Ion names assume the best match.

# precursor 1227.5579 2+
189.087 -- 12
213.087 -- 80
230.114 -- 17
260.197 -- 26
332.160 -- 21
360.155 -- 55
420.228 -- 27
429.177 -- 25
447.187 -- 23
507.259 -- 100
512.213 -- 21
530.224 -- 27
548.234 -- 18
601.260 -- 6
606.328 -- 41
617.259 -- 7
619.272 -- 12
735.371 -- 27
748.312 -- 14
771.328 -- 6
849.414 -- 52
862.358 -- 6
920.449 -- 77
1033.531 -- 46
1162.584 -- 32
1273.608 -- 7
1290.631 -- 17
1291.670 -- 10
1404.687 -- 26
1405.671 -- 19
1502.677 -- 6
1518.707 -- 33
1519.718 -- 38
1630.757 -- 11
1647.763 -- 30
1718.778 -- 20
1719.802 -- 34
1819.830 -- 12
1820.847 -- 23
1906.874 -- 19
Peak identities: 189.09 b2; 213.09 int. PD; 260.20 y2; 360.16 int. PDF; 420.23 y3; 447.19 int. PDFS; 507.26 y4; 530.22 b5-H2O; 548.23 b5; 606.33 y5; 617.26 b6-H2O; 619.27 int. PDFSTA; 735.37 y6; 849.41 y7; 920.45 y8; 1033.53 y9; 1162.58 y10; 1273.61 y11-NH3; 1290.63 y11; 1404.69 y12; 1518.71 y13; 1519.72 y13 iso1; 1630.76 y14-NH3; 1647.76 y14; 1718.78 y15; 1819.83 y16; 1820.85 y16 iso1; 1906.87 y17
Peptide call: STPDFSTAENNQELANEVSC(cam)LK, probability 99%
PTMs: carbamidomethylation on C20
Calculated mass: 2453.1016 Da
Precursor error: -0.2 ppm
Share of listed intensity explained: 83%
Backbone bonds with an ion: 17 of 21
Order taken from the database: S1-T2, P3-F5, L21-K22

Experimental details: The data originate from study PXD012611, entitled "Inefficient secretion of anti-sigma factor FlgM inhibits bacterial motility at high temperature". This one is from Escherichia coli. The sample: run type: fraction series; material: cells; pool: peptides of all growth temperatures (37°C and 42°C); extract: high pH reversed-phase peptide fraction. Proteolysis: trypsin. Recorded on Q Exactive.